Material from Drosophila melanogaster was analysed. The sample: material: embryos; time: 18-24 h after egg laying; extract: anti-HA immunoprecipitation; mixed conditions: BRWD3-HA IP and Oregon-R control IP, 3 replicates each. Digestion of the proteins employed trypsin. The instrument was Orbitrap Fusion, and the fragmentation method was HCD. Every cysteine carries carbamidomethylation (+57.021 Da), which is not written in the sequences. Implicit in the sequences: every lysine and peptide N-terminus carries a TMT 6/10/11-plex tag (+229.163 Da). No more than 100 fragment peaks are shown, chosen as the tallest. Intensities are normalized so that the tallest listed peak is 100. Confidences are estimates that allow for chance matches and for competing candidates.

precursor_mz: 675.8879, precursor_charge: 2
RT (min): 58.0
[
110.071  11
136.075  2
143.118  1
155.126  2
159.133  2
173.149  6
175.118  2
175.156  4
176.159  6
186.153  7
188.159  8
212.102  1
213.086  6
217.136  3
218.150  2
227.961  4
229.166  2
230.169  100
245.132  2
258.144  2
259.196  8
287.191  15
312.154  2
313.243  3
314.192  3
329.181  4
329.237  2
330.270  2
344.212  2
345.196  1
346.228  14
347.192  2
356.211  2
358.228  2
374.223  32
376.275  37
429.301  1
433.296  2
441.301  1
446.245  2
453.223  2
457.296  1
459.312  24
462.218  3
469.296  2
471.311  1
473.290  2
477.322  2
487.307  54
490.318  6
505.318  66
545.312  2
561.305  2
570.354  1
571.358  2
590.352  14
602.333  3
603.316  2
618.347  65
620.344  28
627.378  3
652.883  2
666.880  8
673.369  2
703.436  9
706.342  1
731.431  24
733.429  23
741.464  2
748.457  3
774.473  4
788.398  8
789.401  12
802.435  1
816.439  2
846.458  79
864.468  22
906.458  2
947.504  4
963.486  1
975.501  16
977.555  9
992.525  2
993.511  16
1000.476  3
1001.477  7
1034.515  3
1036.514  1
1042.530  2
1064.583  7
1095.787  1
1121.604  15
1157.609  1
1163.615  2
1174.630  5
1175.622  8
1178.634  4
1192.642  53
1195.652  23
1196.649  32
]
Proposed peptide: GSLMIDEK [0.99]
Modifications: only the fixed ones | Elemental formula: C53[13C]8H105N11[15N]2O18S | Calculated mass: 1349.7630 Da | Explained intensity: 66% | Cleavages seen: 7 of 7 | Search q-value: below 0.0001 | Precursor neutral mass: 1349.761 Da | Order not fixed by the main ion series: none
Annotated peaks:
m/z 217.136: int. LM-CO
m/z 230.169: whole tag
m/z 245.132: int. LM
m/z 259.196: a1
m/z 287.191: b1
m/z 346.228: a2
m/z 356.211: b2-H2O
m/z 374.223: b2
m/z 376.275: y1
m/z 459.312: a3
m/z 469.296: b3-H2O
m/z 487.307: b3
m/z 505.318: y2
m/z 590.352: a4
m/z 602.333: y3-H2O
m/z 603.316: y3-NH3
m/z 618.347: b4
m/z 620.344: y3
m/z 666.880: prec-H2O++
m/z 703.436: a5
m/z 731.431: b5
m/z 733.429: y4
m/z 846.458: b6
m/z 864.468: y5
m/z 947.504: a7
m/z 975.501: b7
m/z 977.555: y6
m/z 1064.583: y7